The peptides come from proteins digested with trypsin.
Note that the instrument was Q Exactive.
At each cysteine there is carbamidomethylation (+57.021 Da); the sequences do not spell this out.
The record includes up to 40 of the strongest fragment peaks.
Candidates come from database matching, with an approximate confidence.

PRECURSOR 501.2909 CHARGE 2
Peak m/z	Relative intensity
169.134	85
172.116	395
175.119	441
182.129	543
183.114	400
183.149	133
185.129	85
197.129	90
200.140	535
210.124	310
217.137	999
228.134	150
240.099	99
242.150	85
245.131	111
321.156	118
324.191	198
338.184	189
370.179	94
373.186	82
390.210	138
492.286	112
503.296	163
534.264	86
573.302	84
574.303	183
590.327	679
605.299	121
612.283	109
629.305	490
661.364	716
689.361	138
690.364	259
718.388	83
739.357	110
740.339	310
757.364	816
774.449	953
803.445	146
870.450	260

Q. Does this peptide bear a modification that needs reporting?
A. No reportable modification.

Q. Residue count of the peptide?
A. Its length is 9 residues.

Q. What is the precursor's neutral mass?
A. 1000.567 Da; that is (m/z − 1.00728) times 2.

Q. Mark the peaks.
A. 175.119 = y1 +R, 390.210 = y3 +QS, 503.296 = y4 +L, 590.327 = y5 +S, 661.364 = y6 +A, 774.449 = y7 +L, 228.134 = b2 +QV, 373.186 = y3-NH3, 573.302 = y5-NH3, 210.124 = b2-H2O, 324.191 = b3-NH3, 200.140 = a2, 492.286 = prec-H2O++, 185.129 = internal-LA, 242.150 = internal-LQ

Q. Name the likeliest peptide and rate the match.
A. {"QVLASLQSR": "secure, 99%"}

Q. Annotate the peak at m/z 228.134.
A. What appears at m/z 228.134 is b2, namely the first 2 residues (QV), charge 1+.

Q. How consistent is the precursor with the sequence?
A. Since the calculated m/z is 501.2905, the error works out to +0.7 ppm.